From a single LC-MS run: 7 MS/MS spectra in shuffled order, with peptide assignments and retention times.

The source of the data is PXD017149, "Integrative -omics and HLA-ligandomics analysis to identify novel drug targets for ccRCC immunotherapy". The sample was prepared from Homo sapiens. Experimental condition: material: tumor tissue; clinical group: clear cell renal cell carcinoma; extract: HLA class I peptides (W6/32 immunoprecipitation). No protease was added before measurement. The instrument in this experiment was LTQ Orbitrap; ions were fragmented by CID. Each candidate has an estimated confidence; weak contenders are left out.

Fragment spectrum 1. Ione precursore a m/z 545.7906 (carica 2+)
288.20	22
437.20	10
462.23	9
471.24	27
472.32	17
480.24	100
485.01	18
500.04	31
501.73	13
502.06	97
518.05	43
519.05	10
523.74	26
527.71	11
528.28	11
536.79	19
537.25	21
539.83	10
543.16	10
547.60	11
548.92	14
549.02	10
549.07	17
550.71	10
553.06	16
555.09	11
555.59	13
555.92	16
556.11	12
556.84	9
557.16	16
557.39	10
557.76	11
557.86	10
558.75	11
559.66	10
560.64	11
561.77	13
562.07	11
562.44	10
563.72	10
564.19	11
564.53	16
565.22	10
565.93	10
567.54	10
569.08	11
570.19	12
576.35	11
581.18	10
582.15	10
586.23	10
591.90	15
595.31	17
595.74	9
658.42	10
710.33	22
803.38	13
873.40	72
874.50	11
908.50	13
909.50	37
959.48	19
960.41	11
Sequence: DTSESVALRL
Reliability: high, 95%
Fragment assignments:
288.20	22 [y2]
437.20	10 [n/a]
462.23	9 [n/a]
471.24	27 [b9-18^2+]
472.32	17 [y4]
480.24	100 [b9^2+]
485.01	18 [n/a]
500.04	31 [n/a]
501.73	13 [n/a]
502.06	97 [n/a]
518.05	43 [n/a]
519.05	10 [n/a]
523.74	26 [n/a]
527.71	11 [n/a]
528.28	11 [n/a]
536.79	19 [precursor-18^2+]
537.25	21 [n/a]
539.83	10 [n/a]
543.16	10 [n/a]
547.60	11 [n/a]
548.92	14 [n/a]
549.02	10 [n/a]
549.07	17 [n/a]
550.71	10 [n/a]
553.06	16 [n/a]
555.09	11 [n/a]
555.59	13 [n/a]
555.92	16 [n/a]
556.11	12 [n/a]
556.84	9 [n/a]
557.16	16 [n/a]
557.39	10 [n/a]
557.76	11 [n/a]
557.86	10 [n/a]
558.75	11 [n/a]
559.66	10 [n/a]
560.64	11 [n/a]
561.77	13 [n/a]
562.07	11 [n/a]
562.44	10 [n/a]
563.72	10 [n/a]
564.19	11 [n/a]
564.53	16 [n/a]
565.22	10 [n/a]
565.93	10 [n/a]
567.54	10 [n/a]
569.08	11 [n/a]
570.19	12 [n/a]
576.35	11 [n/a]
581.18	10 [n/a]
582.15	10 [n/a]
586.23	10 [n/a]
591.90	15 [n/a]
595.31	17 [n/a]
595.74	9 [n/a]
658.42	10 [y6]
710.33	22 [n/a]
803.38	13 [b8]
873.40	72 [n/a]
874.50	11 [y8]
908.50	13 [n/a]
909.50	37 [n/a]
959.48	19 [b9]
960.41	11 [n/a]
Further peaks fit a co-eluting peptide: FAYDGKDYL (2+, m/z 546.26): 595.31 [y5], 710.33 [y6], 873.40 [y7], 960.41 [b8]
RT (min): 60.6

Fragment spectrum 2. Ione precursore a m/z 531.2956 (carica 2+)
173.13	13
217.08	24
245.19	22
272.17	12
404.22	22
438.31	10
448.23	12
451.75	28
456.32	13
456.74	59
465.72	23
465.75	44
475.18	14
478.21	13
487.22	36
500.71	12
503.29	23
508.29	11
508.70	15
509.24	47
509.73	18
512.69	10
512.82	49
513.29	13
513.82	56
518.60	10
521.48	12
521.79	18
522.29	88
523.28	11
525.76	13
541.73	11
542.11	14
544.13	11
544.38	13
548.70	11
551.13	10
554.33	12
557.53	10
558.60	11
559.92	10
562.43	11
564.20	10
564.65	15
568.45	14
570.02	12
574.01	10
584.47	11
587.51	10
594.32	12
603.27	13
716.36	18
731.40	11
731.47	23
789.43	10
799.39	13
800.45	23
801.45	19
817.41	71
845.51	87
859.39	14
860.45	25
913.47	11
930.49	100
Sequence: SENGSKLTIL
Reliability: very high, 99%
Fragment assignments:
173.13	13 [n/a]
217.08	24 [b2]
245.19	22 [y2]
272.17	12 [n/a]
404.22	22 [n/a]
438.31	10 [n/a]
448.23	12 [n/a]
451.75	28 [n/a]
456.32	13 [internal KLTI]
456.74	59 [b9-18^2+]
465.72	23 [n/a]
465.75	44 [b9^2+]
475.18	14 [b5]
478.21	13 [n/a]
487.22	36 [n/a]
500.71	12 [n/a]
503.29	23 [n/a]
508.29	11 [n/a]
508.70	15 [n/a]
509.24	47 [n/a]
509.73	18 [n/a]
512.69	10 [n/a]
512.82	49 [n/a]
513.29	13 [n/a]
513.82	56 [n/a]
518.60	10 [n/a]
521.48	12 [n/a]
521.79	18 [n/a]
522.29	88 [precursor-18^2+]
523.28	11 [n/a]
525.76	13 [n/a]
541.73	11 [n/a]
542.11	14 [n/a]
544.13	11 [n/a]
544.38	13 [n/a]
548.70	11 [n/a]
551.13	10 [n/a]
554.33	12 [n/a]
557.53	10 [n/a]
558.60	11 [n/a]
559.92	10 [n/a]
562.43	11 [n/a]
564.20	10 [n/a]
564.65	15 [n/a]
568.45	14 [n/a]
570.02	12 [n/a]
574.01	10 [n/a]
584.47	11 [n/a]
587.51	10 [n/a]
594.32	12 [n/a]
603.27	13 [b6]
716.36	18 [b7]
731.40	11 [n/a]
731.47	23 [y7]
789.43	10 [n/a]
799.39	13 [b8-18]
800.45	23 [n/a]
801.45	19 [n/a]
817.41	71 [b8]
845.51	87 [y8]
859.39	14 [n/a]
860.45	25 [n/a]
913.47	11 [b9-17]
930.49	100 [b9]
RT (min): 52.7

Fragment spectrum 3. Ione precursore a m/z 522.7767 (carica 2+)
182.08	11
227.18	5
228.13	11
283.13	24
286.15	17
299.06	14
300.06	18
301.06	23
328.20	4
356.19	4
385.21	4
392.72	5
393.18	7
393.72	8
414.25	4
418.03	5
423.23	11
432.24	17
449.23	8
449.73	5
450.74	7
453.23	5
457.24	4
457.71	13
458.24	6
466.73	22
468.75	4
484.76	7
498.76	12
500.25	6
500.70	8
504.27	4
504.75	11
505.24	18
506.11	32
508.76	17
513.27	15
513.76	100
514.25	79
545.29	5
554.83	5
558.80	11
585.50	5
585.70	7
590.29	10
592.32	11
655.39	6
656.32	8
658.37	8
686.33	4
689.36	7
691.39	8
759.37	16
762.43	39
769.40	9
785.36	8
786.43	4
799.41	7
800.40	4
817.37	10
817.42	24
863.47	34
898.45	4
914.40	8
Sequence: VQQVHVATY
Reliability: very high, 99%
Fragment assignments:
182.08	11 [y1]
227.18	5 [n/a]
228.13	11 [b2]
283.13	24 [y2]
286.15	17 [n/a]
299.06	14 [n/a]
300.06	18 [n/a]
301.06	23 [n/a]
328.20	4 [a3]
356.19	4 [b3]
385.21	4 [n/a]
392.72	5 [n/a]
393.18	7 [n/a]
393.72	8 [n/a]
414.25	4 [n/a]
418.03	5 [n/a]
423.23	11 [b8-18^2+]
432.24	17 [b8^2+]
449.23	8 [n/a]
449.73	5 [n/a]
450.74	7 [n/a]
453.23	5 [y4]
457.24	4 [n/a]
457.71	13 [n/a]
458.24	6 [n/a]
466.73	22 [n/a]
468.75	4 [n/a]
484.76	7 [n/a]
498.76	12 [n/a]
500.25	6 [n/a]
500.70	8 [n/a]
504.27	4 [n/a]
504.75	11 [n/a]
505.24	18 [n/a]
506.11	32 [n/a]
508.76	17 [n/a]
513.27	15 [n/a]
513.76	100 [n/a]
514.25	79 [n/a]
545.29	5 [n/a]
554.83	5 [n/a]
558.80	11 [n/a]
585.50	5 [n/a]
585.70	7 [n/a]
590.29	10 [y5]
592.32	11 [b5]
655.39	6 [n/a]
656.32	8 [n/a]
658.37	8 [n/a]
686.33	4 [n/a]
689.36	7 [y6]
691.39	8 [b6]
759.37	16 [n/a]
762.43	39 [b7]
769.40	9 [n/a]
785.36	8 [n/a]
786.43	4 [n/a]
799.41	7 [y7-18]
800.40	4 [y7-17]
817.37	10 [n/a]
817.42	24 [y7]
863.47	34 [b8]
898.45	4 [n/a]
914.40	8 [n/a]
RT (min): 40.3

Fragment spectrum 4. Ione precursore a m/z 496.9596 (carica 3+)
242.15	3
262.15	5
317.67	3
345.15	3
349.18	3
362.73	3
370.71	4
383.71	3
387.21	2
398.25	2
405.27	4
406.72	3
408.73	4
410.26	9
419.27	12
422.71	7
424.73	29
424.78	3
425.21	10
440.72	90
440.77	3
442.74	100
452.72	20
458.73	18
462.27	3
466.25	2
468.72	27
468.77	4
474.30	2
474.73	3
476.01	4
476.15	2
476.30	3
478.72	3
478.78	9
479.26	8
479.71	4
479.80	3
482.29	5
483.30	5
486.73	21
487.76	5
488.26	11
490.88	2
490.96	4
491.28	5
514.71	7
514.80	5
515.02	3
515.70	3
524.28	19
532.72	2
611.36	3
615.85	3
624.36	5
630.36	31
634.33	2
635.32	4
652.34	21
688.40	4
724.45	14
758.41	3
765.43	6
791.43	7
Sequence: IQRTPKIQVYSR
Reliability: very high, 99%
Fragment assignments:
242.15	3 [b2]
262.15	5 [y2]
317.67	3 [y5-18^2+]
345.15	3 [n/a]
349.18	3 [n/a]
362.73	3 [b6^2+]
370.71	4 [n/a]
383.71	3 [n/a]
387.21	2 [n/a]
398.25	2 [b3]
405.27	4 [n/a]
406.72	3 [n/a]
408.73	4 [n/a]
410.26	9 [b7-18^2+]
419.27	12 [b7^2+]
422.71	7 [n/a]
424.73	29 [n/a]
424.78	3 [n/a]
425.21	10 [y3]
440.72	90 [n/a]
440.77	3 [n/a]
442.74	100 [n/a]
452.72	20 [n/a]
458.73	18 [n/a]
462.27	3 [n/a]
466.25	2 [n/a]
468.72	27 [n/a]
468.77	4 [n/a]
474.30	2 [b8-18^2+]
474.73	3 [n/a]
476.01	4 [n/a]
476.15	2 [n/a]
476.30	3 [n/a]
478.72	3 [n/a]
478.78	9 [n/a]
479.26	8 [n/a]
479.71	4 [n/a]
479.80	3 [n/a]
482.29	5 [n/a]
483.30	5 [b8^2+]
486.73	21 [n/a]
487.76	5 [n/a]
488.26	11 [n/a]
490.88	2 [n/a]
490.96	4 [precursor-18^3+]
491.28	5 [precursor-17^3+]
514.71	7 [n/a]
514.80	5 [n/a]
515.02	3 [n/a]
515.70	3 [n/a]
524.28	19 [y4]
532.72	2 [n/a]
611.36	3 [n/a]
615.85	3 [y10-17^2+]
624.36	5 [y10^2+]
630.36	31 [n/a]
634.33	2 [y5-18]
635.32	4 [y5-17]
652.34	21 [y5]
688.40	4 [y11^2+]
724.45	14 [b6]
758.41	3 [n/a]
765.43	6 [y6]
791.43	7 [n/a]
RT (min): 36.4

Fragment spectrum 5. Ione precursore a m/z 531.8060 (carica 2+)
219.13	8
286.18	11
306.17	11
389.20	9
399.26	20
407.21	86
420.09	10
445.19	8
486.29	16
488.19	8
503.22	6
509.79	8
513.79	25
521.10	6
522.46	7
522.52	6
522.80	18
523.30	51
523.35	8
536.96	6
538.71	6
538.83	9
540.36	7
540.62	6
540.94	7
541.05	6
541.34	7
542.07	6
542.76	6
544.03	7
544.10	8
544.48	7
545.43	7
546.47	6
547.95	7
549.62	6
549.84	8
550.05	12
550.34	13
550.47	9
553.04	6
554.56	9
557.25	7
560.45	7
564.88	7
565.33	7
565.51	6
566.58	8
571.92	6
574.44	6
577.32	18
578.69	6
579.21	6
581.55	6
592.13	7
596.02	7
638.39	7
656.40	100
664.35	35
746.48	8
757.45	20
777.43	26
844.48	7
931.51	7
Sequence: TAILSGITSSL
Reliability: very high, 99%
Fragment assignments:
219.13	8 [y2]
286.18	11 [b3]
306.17	11 [y3]
389.20	9 [y4-18]
399.26	20 [b4]
407.21	86 [y4]
420.09	10 [n/a]
445.19	8 [n/a]
486.29	16 [b5]
488.19	8 [n/a]
503.22	6 [n/a]
509.79	8 [n/a]
513.79	25 [n/a]
521.10	6 [n/a]
522.46	7 [n/a]
522.52	6 [n/a]
522.80	18 [precursor-18^2+]
523.30	51 [n/a]
523.35	8 [n/a]
536.96	6 [n/a]
538.71	6 [n/a]
538.83	9 [n/a]
540.36	7 [n/a]
540.62	6 [n/a]
540.94	7 [n/a]
541.05	6 [n/a]
541.34	7 [n/a]
542.07	6 [n/a]
542.76	6 [n/a]
544.03	7 [n/a]
544.10	8 [n/a]
544.48	7 [n/a]
545.43	7 [n/a]
546.47	6 [n/a]
547.95	7 [n/a]
549.62	6 [n/a]
549.84	8 [n/a]
550.05	12 [n/a]
550.34	13 [n/a]
550.47	9 [n/a]
553.04	6 [n/a]
554.56	9 [n/a]
557.25	7 [n/a]
560.45	7 [n/a]
564.88	7 [n/a]
565.33	7 [n/a]
565.51	6 [n/a]
566.58	8 [n/a]
571.92	6 [n/a]
574.44	6 [n/a]
577.32	18 [y6]
578.69	6 [n/a]
579.21	6 [n/a]
581.55	6 [n/a]
592.13	7 [n/a]
596.02	7 [n/a]
638.39	7 [b7-18]
656.40	100 [b7]
664.35	35 [y7]
746.48	8 [n/a]
757.45	20 [b8]
777.43	26 [y8]
844.48	7 [b9]
931.51	7 [b10]
RT (min): 82.2

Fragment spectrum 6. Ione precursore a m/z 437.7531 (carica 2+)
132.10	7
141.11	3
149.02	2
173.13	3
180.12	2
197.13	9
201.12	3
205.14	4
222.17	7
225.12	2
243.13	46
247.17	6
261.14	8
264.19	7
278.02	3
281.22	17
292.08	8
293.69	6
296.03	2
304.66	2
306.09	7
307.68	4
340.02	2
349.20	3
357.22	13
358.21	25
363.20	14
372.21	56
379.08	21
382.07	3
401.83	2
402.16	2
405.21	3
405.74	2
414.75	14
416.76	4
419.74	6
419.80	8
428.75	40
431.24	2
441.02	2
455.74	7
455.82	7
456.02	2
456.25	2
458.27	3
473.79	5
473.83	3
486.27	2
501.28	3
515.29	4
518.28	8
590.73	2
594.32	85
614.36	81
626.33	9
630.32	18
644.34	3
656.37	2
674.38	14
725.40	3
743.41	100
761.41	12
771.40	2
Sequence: LSRTGVEL
Reliability: very high, 99%
Fragment assignments:
132.10	7 [y1]
141.11	3 [n/a]
149.02	2 [n/a]
173.13	3 [a2]
180.12	2 [n/a]
197.13	9 [n/a]
201.12	3 [b2]
205.14	4 [n/a]
222.17	7 [n/a]
225.12	2 [n/a]
243.13	46 [y2-18]
247.17	6 [n/a]
261.14	8 [y2]
264.19	7 [n/a]
278.02	3 [n/a]
281.22	17 [n/a]
292.08	8 [n/a]
293.69	6 [n/a]
296.03	2 [n/a]
304.66	2 [n/a]
306.09	7 [n/a]
307.68	4 [b6^2+]
340.02	2 [n/a]
349.20	3 [n/a]
357.22	13 [b3]
358.21	25 [n/a]
363.20	14 [b7-18^2+]
372.21	56 [b7^2+]
379.08	21 [n/a]
382.07	3 [n/a]
401.83	2 [n/a]
402.16	2 [n/a]
405.21	3 [n/a]
405.74	2 [n/a]
414.75	14 [n/a]
416.76	4 [n/a]
419.74	6 [n/a]
419.80	8 [n/a]
428.75	40 [precursor-18^2+]
431.24	2 [n/a]
441.02	2 [n/a]
455.74	7 [n/a]
455.82	7 [n/a]
456.02	2 [n/a]
456.25	2 [n/a]
458.27	3 [b4]
473.79	5 [n/a]
473.83	3 [n/a]
486.27	2 [n/a]
501.28	3 [n/a]
515.29	4 [b5]
518.28	8 [y5]
590.73	2 [n/a]
594.32	85 [n/a]
614.36	81 [b6]
626.33	9 [n/a]
630.32	18 [n/a]
644.34	3 [n/a]
656.37	2 [y6-18]
674.38	14 [y6]
725.40	3 [b7-18]
743.41	100 [b7]
761.41	12 [y7]
771.40	2 [n/a]
RT (min): 42.8

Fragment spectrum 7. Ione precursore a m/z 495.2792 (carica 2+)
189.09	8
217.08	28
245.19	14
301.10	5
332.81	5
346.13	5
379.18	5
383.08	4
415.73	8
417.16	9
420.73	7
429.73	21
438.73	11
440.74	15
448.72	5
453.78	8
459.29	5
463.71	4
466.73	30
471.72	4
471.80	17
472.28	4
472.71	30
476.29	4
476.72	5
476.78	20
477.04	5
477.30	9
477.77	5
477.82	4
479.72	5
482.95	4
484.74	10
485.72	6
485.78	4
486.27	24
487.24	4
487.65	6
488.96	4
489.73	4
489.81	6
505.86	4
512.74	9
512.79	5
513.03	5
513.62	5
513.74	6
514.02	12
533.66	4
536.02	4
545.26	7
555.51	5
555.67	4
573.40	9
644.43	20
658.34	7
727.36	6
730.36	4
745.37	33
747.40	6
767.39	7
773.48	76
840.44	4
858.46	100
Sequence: SEEAKSILL
Reliability: very high, 99%
Fragment assignments:
189.09	8 [a2]
217.08	28 [b2]
245.19	14 [y2]
301.10	5 [n/a]
332.81	5 [n/a]
346.13	5 [b3]
379.18	5 [n/a]
383.08	4 [n/a]
415.73	8 [n/a]
417.16	9 [b4]
420.73	7 [b8-18^2+]
429.73	21 [b8^2+]
438.73	11 [n/a]
440.74	15 [n/a]
448.72	5 [n/a]
453.78	8 [n/a]
459.29	5 [n/a]
463.71	4 [n/a]
466.73	30 [n/a]
471.72	4 [n/a]
471.80	17 [n/a]
472.28	4 [n/a]
472.71	30 [n/a]
476.29	4 [n/a]
476.72	5 [n/a]
476.78	20 [n/a]
477.04	5 [n/a]
477.30	9 [n/a]
477.77	5 [n/a]
477.82	4 [n/a]
479.72	5 [n/a]
482.95	4 [n/a]
484.74	10 [n/a]
485.72	6 [n/a]
485.78	4 [n/a]
486.27	24 [precursor-18^2+]
487.24	4 [n/a]
487.65	6 [n/a]
488.96	4 [n/a]
489.73	4 [n/a]
489.81	6 [n/a]
505.86	4 [n/a]
512.74	9 [n/a]
512.79	5 [n/a]
513.03	5 [n/a]
513.62	5 [n/a]
513.74	6 [n/a]
514.02	12 [n/a]
533.66	4 [n/a]
536.02	4 [n/a]
545.26	7 [b5]
555.51	5 [n/a]
555.67	4 [n/a]
573.40	9 [y5]
644.43	20 [y6]
658.34	7 [n/a]
727.36	6 [b7-18]
730.36	4 [n/a]
745.37	33 [b7]
747.40	6 [n/a]
767.39	7 [n/a]
773.48	76 [y7]
840.44	4 [b8-18]
858.46	100 [b8]
RT (min): 52.0